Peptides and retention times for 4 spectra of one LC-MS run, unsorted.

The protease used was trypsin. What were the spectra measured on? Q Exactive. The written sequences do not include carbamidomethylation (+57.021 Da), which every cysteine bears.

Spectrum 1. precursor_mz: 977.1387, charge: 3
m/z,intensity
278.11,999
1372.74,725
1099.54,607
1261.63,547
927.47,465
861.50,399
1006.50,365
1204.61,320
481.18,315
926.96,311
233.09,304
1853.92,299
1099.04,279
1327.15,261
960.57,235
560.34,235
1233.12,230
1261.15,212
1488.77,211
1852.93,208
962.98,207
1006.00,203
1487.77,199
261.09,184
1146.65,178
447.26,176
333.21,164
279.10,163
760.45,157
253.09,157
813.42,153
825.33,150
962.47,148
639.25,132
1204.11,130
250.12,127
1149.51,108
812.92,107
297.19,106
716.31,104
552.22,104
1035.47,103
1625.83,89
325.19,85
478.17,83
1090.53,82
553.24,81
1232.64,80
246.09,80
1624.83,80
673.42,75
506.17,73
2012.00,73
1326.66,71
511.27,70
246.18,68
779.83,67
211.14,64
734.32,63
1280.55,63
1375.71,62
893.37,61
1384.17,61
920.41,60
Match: YNMGGPIWSAPMHDPEWVTSILNSVK (very strong)
Matched peaks: int. PI 211.14 | int. NM 246.09 | y2 246.18 | a2 250.12 | int. HD 253.09 | b2-NH3 261.09 | b2 278.11 | int. GGPI 325.19 | y3 333.21 | y4 447.26 | int. PMHD 481.18 | b5-NH3 506.17 | y5 560.34 | y6 673.42 | b7-NH3 716.31 | y7 760.45 | y14²⁺ 812.92 | y14²⁺+i 813.42 | y8 861.50 | y16²⁺ 926.96 | y16²⁺+i 927.47 | y9 960.57 | y18²⁺ 1006.00 | y18²⁺+i 1006.50 | y19-NH3²⁺ 1090.53 | y19²⁺ 1099.04 | y19²⁺+i 1099.54 | y10 1146.65 | y21²⁺ 1204.11 | y21²⁺+i 1204.61 | y12 1372.74 | y13 1487.77 | y13+i 1488.77 | y14 1624.83 | y14+i 1625.83 | y16 1852.93 | y16+i 1853.92
Eluted at 141.5 min

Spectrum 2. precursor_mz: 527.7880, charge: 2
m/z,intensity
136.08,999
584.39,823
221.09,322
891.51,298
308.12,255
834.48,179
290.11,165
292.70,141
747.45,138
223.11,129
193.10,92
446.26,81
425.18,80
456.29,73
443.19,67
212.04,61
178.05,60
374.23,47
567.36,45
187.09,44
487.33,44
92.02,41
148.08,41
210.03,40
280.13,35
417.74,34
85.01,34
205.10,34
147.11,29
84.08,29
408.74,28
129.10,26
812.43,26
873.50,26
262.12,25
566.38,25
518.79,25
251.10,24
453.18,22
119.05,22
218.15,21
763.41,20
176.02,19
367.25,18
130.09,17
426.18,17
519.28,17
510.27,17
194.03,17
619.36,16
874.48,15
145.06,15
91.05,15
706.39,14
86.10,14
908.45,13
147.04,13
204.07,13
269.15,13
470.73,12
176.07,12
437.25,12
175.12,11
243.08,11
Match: YGSYPLRAK (very strong)
Matched peaks: imm K-NH3 84.08 | imm L/I 86.10 | y1-H2O 129.10 | y1-NH3 130.09 | imm Y 136.08 | int. GS 145.06 | y1 147.11 | a2 193.10 | y2 218.15 | b2 221.09 | int. SY-CO 223.11 | int. SY 251.10 | a3 280.13 | b3-H2O 290.11 | y5²⁺ 292.70 | b3 308.12 | int. PLR 367.25 | y6²⁺ 374.23 | y7-H2O²⁺ 408.74 | y7²⁺ 417.74 | y8-H2O²⁺ 437.25 | y8²⁺ 446.26 | b4-H2O 453.18 | y4 487.33 | prec-NH3²⁺ 519.28 | y5-NH3 567.36 | y5 584.39 | y6 747.45 | y7 834.48 | y8-H2O 873.50 | y8-NH3 874.48 | y8 891.51
Eluted at 58.7 min

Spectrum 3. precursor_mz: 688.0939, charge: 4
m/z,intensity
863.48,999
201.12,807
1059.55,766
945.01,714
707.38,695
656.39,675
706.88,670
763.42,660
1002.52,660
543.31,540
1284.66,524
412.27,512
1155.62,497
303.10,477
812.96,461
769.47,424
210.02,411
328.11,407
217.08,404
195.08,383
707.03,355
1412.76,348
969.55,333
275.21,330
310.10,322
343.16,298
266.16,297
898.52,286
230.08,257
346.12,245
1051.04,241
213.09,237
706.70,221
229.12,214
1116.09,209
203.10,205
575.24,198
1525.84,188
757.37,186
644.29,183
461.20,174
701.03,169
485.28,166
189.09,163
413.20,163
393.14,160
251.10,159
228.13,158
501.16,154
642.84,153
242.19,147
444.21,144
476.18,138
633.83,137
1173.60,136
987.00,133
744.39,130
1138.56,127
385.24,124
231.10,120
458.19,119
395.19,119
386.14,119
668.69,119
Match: (ac)-METDLNDYTVIKEGEAEILMHKK (very strong)
Matched peaks: int. TD-CO 189.09 | int. TV 201.12 | int. ET-CO 203.10 | int. ET-H2O 213.09 | int. TD 217.08 | int. LN 228.13 | int. DL 229.12 | int. ND 230.08 | int. ET 231.10 | int. IK 242.19 | int. HK 266.16 | y2 275.21 | b2 303.10 | int. ETD-H2O 328.11 | int. DLN 343.16 | int. ETD 346.12 | y6²⁺ 385.24 | b3-H2O 386.14 | int. NDY 393.14 | y3 412.27 | int. TDLN 444.21 | int. DLND 458.19 | y8²⁺ 485.28 | b4-H2O 501.16 | y4 543.31 | y11-H2O²⁺ 633.83 | y11²⁺ 642.84 | y5 656.39 | y17³⁺ 668.69 | y18³⁺ 706.70 | y12²⁺ 706.88 | y18³⁺+i 707.03 | y12²⁺+i 707.38 | y19³⁺ 744.39 | y13²⁺ 763.42 | y6 769.47 | y14²⁺ 812.96 | y15²⁺ 863.48 | y7 898.52 | y16²⁺ 945.01 | y8 969.55 | y17²⁺ 1002.52 | y18-NH3²⁺ 1051.04 | y18²⁺ 1059.55 | y19²⁺ 1116.09 | y10 1155.62 | y20²⁺ 1173.60 | y11 1284.66 | y12 1412.76 | y13 1525.84
Eluted at 141.7 min

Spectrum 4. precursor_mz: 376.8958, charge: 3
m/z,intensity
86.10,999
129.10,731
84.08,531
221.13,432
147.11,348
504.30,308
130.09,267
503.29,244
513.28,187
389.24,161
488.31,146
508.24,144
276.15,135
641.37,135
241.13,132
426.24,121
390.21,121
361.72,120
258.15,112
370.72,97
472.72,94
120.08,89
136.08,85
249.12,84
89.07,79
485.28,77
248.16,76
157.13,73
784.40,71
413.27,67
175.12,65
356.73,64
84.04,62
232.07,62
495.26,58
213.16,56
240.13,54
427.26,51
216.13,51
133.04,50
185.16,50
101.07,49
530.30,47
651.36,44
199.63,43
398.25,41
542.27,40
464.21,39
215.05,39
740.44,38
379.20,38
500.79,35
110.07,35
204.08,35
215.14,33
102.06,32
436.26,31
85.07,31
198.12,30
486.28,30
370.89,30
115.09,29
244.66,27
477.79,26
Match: TRPASKVIEK (very strong)
Matched peaks: imm E-H2O 84.04 | imm K-NH3 84.08 | imm L/I 86.10 | imm E 102.06 | y1-H2O 129.10 | y1-NH3 130.09 | y1 147.11 | int. VI-CO 185.16 | int. SK-H2O 198.12 | int. VI 213.16 | int. SK 216.13 | b2-NH3 241.13 | y4²⁺ 244.66 | y2 276.15 | b7-H2O²⁺ 361.72 | b7²⁺ 370.72 | prec-H2O³⁺ 370.89 | y3 389.24 | a4 398.25 | b4 426.24 | b8²⁺ 427.26 | y8²⁺ 436.26 | a5 485.28 | y4 488.31 | b5-H2O 495.26 | b5 513.28 | b6 641.37 | b7 740.44
Eluted at 40.2 min